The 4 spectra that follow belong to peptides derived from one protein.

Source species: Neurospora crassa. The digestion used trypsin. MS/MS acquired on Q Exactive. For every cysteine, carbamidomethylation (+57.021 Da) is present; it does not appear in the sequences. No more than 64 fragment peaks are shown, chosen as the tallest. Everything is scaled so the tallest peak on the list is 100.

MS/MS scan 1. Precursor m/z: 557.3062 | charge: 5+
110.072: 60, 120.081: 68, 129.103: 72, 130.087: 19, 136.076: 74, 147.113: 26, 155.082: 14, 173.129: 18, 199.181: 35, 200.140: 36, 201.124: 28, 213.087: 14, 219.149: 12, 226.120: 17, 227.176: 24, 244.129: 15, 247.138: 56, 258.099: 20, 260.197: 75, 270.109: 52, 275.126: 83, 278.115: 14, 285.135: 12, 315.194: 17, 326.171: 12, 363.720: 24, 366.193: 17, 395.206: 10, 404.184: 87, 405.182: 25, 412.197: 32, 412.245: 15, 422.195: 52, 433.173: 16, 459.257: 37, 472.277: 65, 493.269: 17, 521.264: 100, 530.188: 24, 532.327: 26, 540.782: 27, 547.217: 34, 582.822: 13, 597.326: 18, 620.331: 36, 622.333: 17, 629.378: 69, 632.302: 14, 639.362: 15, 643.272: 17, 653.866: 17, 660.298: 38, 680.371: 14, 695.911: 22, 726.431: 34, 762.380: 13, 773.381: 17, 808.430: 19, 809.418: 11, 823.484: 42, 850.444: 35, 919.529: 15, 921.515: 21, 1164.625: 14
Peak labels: 110.07 = imm. H; 120.08 = imm. F; 129.10 = y1-H2O; 130.09 = y1-NH3; 136.08 = imm. Y; 147.11 = y1; 155.08 = internal PG; 199.18 = internal LI-CO; 213.09 = internal PD; 227.18 = internal LI; 244.13 = internal DK; 260.20 = y2; 270.11 = internal PGD; 275.13 = b2; 278.12 = internal YN; 285.14 = internal HF; 326.17 = internal PDL; 404.18 = b3-H2O; 422.20 = b3; 433.17 = internal PGDY; 472.28 = y4; 493.27 = a4; 521.26 = b4; 547.22 = internal PGDYN; 582.82 = y10²⁺; 620.33 = b5; 639.36 = y11²⁺; 660.30 = internal PGDYNL; 680.37 = y6; 695.91 = y12²⁺; 808.43 = y7; 921.52 = y8; 1164.63 = y10
First choice: HHFVVPGDYNLILLDKLQAHPDLK [firm, 99%]

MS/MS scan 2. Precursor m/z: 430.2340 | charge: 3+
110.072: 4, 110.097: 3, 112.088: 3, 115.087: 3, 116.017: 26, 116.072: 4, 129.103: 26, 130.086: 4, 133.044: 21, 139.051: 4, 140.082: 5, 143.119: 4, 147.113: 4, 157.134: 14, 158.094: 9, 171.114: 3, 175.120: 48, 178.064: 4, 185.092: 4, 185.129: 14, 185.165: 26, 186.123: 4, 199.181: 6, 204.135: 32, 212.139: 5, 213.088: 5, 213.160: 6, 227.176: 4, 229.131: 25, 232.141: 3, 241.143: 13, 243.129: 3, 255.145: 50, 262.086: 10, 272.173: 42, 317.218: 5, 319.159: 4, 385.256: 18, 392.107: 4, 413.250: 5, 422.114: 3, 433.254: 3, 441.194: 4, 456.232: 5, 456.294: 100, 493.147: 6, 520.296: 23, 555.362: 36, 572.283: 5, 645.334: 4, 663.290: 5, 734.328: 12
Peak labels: 112.09 = imm. R-NH3; 133.04 = imm. C(cam); 143.12 = internal AV-CO; 157.13 = internal AI-CO; 158.09 = y1-NH3; 171.11 = internal AV; 175.12 = y1; 185.13 = internal AI; 243.13 = b4-H2O²⁺; 255.15 = y2-NH3; 262.09 = internal TC; 272.17 = y2; 385.26 = y3; 392.11 = internal CCA; 422.11 = internal TCC; 456.29 = y4; 555.36 = y5; 572.28 = y10-NH3²⁺; 663.29 = b5; 734.33 = b6
First choice: KITCCAVAIPR [firm, 99%]

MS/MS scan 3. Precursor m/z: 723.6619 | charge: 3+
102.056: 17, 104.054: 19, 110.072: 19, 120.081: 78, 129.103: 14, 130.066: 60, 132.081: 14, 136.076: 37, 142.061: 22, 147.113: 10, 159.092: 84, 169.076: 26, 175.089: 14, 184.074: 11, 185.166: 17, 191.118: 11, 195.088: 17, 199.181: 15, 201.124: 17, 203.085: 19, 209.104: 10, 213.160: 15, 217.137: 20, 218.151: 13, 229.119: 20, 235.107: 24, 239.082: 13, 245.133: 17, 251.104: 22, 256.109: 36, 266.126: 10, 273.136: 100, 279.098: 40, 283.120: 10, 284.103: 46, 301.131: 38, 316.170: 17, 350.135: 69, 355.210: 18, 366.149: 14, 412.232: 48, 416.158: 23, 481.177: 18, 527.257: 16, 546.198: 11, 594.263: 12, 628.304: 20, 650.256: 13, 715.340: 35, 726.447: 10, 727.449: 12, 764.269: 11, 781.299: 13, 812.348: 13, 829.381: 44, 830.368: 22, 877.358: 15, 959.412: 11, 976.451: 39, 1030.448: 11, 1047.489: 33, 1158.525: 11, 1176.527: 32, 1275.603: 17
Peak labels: 102.06 = imm. E; 104.05 = imm. M; 110.07 = imm. H; 120.08 = imm. F; 129.10 = y1-H2O; 136.08 = imm. Y; 147.11 = y1; 159.09 = imm. W; 175.09 = internal AM-CO; 185.17 = internal LV-CO; 195.09 = internal GH; 201.12 = y2-NH3; 203.09 = internal AM; 209.10 = internal HA; 213.16 = internal LV; 217.14 = internal ML-CO; 218.15 = y2; 229.12 = internal VE; 235.11 = internal YA; 245.13 = internal ML; 251.10 = internal DY-CO; 266.13 = internal GHA; 273.14 = a2; 279.10 = internal DY; 283.12 = b2-H2O; 284.10 = b2-NH3; 301.13 = b2; 316.17 = internal AML; 350.14 = internal DYA; 355.21 = y3; 366.15 = internal YAM; 412.23 = y4; 416.16 = b3; 481.18 = internal DYAM; 527.26 = y5; 628.30 = y6; 650.26 = b5; 715.34 = y7; 764.27 = b6-NH3; 781.30 = b6; 812.35 = y8-NH3; 829.38 = y8; 877.36 = b7-NH3; 976.45 = y9; 1047.49 = y10; 1158.53 = y11-H2O; 1176.53 = y11; 1275.60 = y12
First choice: NWDYAMLVEAFNSTDGHAK [firm, 99%]

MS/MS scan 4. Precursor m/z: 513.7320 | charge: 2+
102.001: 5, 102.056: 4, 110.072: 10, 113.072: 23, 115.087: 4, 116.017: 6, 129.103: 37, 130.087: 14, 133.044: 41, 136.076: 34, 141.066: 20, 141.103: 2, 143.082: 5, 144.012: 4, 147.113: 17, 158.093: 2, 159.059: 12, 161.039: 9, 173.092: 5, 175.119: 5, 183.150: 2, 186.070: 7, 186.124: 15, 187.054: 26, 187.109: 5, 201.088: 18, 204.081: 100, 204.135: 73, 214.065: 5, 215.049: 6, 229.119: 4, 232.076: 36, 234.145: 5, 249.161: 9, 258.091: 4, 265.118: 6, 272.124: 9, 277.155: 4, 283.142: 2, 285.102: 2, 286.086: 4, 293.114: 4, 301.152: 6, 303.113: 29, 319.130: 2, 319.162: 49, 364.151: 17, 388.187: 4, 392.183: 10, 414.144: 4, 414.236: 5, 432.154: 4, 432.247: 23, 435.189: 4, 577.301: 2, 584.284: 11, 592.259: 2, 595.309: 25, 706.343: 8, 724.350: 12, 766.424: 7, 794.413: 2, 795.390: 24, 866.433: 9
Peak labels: 102.06 = imm. E; 115.09 = internal AA-CO; 129.10 = y1-H2O; 130.09 = y1-NH3; 133.04 = a1; 136.08 = imm. Y; 143.08 = internal AA; 147.11 = y1; 173.09 = internal AE-CO; 186.12 = y2-H2O; 187.11 = y2-NH3; 201.09 = internal AE; 204.08 = a2; 204.14 = y2; 214.07 = b2-H2O; 229.12 = internal LD; 232.08 = b2; 249.16 = internal YL-CO; 265.12 = internal EY-CO; 272.12 = internal AAE; 277.16 = internal YL; 285.10 = b3-H2O; 293.11 = internal EY; 301.15 = y3-H2O; 303.11 = b3; 319.16 = y3; 364.15 = internal AEY; 392.18 = internal YLD; 414.14 = b4-H2O; 414.24 = y4-H2O; 432.15 = b4; 432.25 = y4; 435.19 = internal AAEY; 577.30 = y5-H2O; 595.31 = y5; 706.34 = y6-H2O; 724.35 = y6; 795.39 = y7; 866.43 = y8
First choice: CAAEYLDGK [firm, 99%]

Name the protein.
Pyruvate decarboxylase (cfp, P33287).

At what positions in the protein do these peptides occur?
HHFVVPGDYNLILLDKLQAHPDLK (26-49), KITCCAVAIPR (136-146), CAAEYLDGK (207-215), NWDYAMLVEAFNSTDGHAK (490-508).

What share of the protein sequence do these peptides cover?
Coverage 11% (63/570 residues).